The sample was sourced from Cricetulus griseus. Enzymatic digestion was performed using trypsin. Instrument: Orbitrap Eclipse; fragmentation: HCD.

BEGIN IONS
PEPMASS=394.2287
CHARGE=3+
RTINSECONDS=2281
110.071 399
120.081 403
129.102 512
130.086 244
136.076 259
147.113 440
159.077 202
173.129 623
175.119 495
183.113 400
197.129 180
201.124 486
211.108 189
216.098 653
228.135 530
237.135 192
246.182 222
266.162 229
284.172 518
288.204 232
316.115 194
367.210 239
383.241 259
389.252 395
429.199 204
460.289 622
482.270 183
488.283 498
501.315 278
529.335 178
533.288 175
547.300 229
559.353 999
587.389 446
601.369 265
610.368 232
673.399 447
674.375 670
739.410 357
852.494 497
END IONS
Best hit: ISQLENIVHK, firm
PTMs: none
Formula: C52H89N15O16
Calculated mass: 1179.6612 Da
Precursor mass error: +2.6 ppm
Backbone bonds with an ion: 7 of 9
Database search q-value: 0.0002
Order taken from the database: I1-S2, N6-I7
Peak labels:
- imm(H), 110.071
- y(1)-H2O, 129.102
- y(1)-NH3, 130.086
- y(1), 147.113
- a(2), 173.129
- b(2)-H2O, 183.113
- b(2), 201.124
- y(2)-H2O, 266.162
- y(2), 284.172
- y(3), 383.241
- y(8)-NH3++, 482.270
- y(5), 610.368
- y(6), 739.410
- y(7), 852.494
Probable co-eluting peptide: LNVALTR (2+), giving y(1) 175.119, b(2) 228.135, y(3) 389.252, y(4) 460.289, y(5) 559.353, y(6) 673.399